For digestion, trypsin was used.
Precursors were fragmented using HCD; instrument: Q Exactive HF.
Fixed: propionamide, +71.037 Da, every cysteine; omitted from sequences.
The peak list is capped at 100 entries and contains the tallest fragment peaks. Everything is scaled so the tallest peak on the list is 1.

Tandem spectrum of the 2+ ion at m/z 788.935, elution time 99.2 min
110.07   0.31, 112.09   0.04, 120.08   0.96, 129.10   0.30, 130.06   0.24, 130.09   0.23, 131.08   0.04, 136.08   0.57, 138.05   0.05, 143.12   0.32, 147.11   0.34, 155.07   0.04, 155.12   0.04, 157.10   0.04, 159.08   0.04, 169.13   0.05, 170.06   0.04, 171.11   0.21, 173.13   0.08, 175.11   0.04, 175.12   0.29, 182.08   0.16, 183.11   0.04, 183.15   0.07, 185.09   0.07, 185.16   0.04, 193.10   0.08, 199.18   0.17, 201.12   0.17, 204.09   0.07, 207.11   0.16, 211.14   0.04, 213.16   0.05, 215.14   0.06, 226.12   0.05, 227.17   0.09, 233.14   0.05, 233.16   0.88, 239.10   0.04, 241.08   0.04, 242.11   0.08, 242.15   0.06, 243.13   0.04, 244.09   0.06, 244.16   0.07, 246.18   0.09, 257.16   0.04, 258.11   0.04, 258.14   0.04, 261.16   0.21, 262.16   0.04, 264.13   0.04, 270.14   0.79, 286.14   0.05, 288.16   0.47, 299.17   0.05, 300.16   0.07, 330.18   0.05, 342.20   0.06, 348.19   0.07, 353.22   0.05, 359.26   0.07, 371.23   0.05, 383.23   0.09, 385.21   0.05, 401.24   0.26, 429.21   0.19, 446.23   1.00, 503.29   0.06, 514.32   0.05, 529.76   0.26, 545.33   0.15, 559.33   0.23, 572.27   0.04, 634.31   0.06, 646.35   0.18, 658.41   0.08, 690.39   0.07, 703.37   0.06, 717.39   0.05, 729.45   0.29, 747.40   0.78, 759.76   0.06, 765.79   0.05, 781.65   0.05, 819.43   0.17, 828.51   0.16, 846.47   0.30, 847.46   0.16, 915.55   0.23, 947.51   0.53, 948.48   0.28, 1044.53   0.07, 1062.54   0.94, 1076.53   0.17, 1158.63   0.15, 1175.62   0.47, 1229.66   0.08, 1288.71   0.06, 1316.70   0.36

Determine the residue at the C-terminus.
K (lysine).

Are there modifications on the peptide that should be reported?
The answer is no.

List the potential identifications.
{"FISADQSVALGELVK": "99%"}

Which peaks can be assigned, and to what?
147.11 y1 | 246.18 y2 | 359.26 y3 | 545.33 y5 | 658.41 y6 | 729.45 y7 | 828.51 y8 | 915.55 y9 | 1158.63 y11 | 1229.66 y12 | 1316.70 y13 | 261.16 b2 | 348.19 b3 | 129.10 y1-H2O | 130.09 y1-NH3 | 330.18 b3-H2O | 233.16 a2 | 242.15 int. ALG | 258.14 int. SVA | 300.16 int. LGE | 342.20 int. ELV | 371.23 int. SVAL | 120.08 immonium F
Looks chimeric with: SSLLLDTVTSIPSSR (2+, m/z 788.44): 175.12 y1 | 288.16 b3 | 401.24 b4 | 446.23 y4 | 514.32 b5 | 646.35 y6 | 747.40 y7 | 846.47 y8 | 947.51 y9 | 1062.54 y10 | 1175.62 y11 | 1288.71 y12